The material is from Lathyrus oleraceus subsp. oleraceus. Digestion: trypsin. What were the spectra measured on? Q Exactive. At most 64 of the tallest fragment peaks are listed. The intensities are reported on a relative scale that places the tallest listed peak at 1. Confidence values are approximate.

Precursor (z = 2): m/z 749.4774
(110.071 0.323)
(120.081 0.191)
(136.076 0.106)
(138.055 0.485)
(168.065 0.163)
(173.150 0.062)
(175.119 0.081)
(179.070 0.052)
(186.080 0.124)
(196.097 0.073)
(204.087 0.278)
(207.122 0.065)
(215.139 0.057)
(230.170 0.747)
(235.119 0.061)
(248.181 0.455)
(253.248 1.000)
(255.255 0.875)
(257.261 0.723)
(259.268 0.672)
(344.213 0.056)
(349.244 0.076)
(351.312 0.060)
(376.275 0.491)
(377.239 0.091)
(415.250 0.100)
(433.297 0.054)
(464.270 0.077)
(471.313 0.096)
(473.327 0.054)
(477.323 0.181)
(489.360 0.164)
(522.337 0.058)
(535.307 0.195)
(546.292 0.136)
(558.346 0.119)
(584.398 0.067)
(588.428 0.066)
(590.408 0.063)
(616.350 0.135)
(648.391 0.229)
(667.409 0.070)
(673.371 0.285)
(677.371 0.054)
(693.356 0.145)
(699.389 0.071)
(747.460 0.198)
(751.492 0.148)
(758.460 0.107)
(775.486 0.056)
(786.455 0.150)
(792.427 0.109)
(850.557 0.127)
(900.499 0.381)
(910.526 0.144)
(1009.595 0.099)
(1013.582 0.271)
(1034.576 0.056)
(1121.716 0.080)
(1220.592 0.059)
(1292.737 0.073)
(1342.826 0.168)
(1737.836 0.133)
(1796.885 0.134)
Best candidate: [TMT6plex]-FSAIVYVLK[TMT6plex] (high, 99%)
Elemental formula: C68[13C]8H122N12[15N]2O16; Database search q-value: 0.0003; Measured neutral mass: 1496.940 Da; Order taken from the database: none
Marked peaks:
230.170 cleaved tag
376.275 y1
648.391 b4
747.460 b5
535.307 b3
120.081 immonium F
489.360 y2
751.492 y4
910.526 b6
850.557 y5
136.076 immonium Y
1009.595 b7
377.239 b1
1121.716 y8
464.270 b2
349.244 a1
588.428 y3